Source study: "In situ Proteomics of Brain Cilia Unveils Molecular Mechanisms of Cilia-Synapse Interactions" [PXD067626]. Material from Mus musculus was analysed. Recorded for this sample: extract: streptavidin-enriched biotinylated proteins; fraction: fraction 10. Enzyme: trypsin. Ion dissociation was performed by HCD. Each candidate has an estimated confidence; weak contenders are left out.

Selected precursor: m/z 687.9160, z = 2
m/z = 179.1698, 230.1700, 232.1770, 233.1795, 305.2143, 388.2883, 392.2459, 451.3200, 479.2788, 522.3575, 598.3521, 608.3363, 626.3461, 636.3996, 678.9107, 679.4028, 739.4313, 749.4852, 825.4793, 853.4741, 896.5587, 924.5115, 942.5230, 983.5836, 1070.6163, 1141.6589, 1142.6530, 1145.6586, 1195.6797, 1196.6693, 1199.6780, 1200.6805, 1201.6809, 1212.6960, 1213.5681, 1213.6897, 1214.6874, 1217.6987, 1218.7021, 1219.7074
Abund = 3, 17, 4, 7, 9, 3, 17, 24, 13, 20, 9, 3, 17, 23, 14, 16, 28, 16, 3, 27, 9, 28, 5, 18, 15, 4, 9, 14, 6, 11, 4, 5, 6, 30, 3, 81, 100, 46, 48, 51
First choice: [+304.2071]-SSFLNAK[+304.2071]
Confidence in the match: very high
PTMs: a TMTpro tag on the N-terminus and a TMTpro tag on K7 | Molecular formula: C50[13C]14H105N11[15N]4O17 | Monoisotopic mass: 1373.8164 Da | Bond coverage: 6 of 6 | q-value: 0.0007 | Protein: Rap guanine nucleotide exchange factor 2 (Rapgef2, Q8CHG7) | Protein positions: 959-965 | Order taken from the database: none
Annotation: 924.5115 b6, 739.4313 b4, 853.4741 b5, 451.3200 y1, 636.3996 y3, 522.3575 y2, 983.5836 y6, 626.3461 b3, 392.2459 b1, 679.4028 parent-NH3++, 749.4852 y4, 678.9107 parent-H2O++, 479.2788 b2, 896.5587 y5, 598.3521 a3, 305.2143 whole tag, 608.3363 b3-H2O, 825.4793 a5